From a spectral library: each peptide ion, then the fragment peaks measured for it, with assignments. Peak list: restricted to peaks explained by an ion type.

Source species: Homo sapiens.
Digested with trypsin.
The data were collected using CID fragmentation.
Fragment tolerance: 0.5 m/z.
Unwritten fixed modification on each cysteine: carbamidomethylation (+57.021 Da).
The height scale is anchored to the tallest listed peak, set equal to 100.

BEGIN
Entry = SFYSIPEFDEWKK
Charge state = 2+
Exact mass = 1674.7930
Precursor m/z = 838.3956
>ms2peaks
(380.21,2) b3-H2O;
(398.19,2) b3;
(467.20,10) b4-H2O;
(468.27,2) b4-H2O isotope;
(485.17,3) b4;
(539.89,4) y8++;
(580.25,9) b5-H2O;
(581.29,2) b5-H2O isotope;
(590.42,2) y4;
(721.57,11) y11++;
(852.44,2) y6;
(1060.57,3) y8-H2O;
(1061.73,1) y8-H2O isotope;
(1078.58,100) y8;
(1079.58,41) y8 isotope;
(1191.65,5) y9;
(1192.74,2) y9 isotope;
(1278.68,6) y10;
(1279.83,2) y10 isotope;
(1424.79,9) y11-NH3;
(1425.80,8) y11-NH3 isotope
END
Probability: 0.90

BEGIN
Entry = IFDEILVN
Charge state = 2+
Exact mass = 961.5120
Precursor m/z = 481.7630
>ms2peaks
(232.10,14) y2;
(345.21,38) y3;
(458.32,16) y4;
(459.45,3) y4 isotope;
(505.25,17) b4;
(618.30,84) b5;
(713.42,3) b6-H2O;
(731.45,39) b6;
(830.50,100) b7;
(832.52,4) y7-NH3
END
Probability: 0.95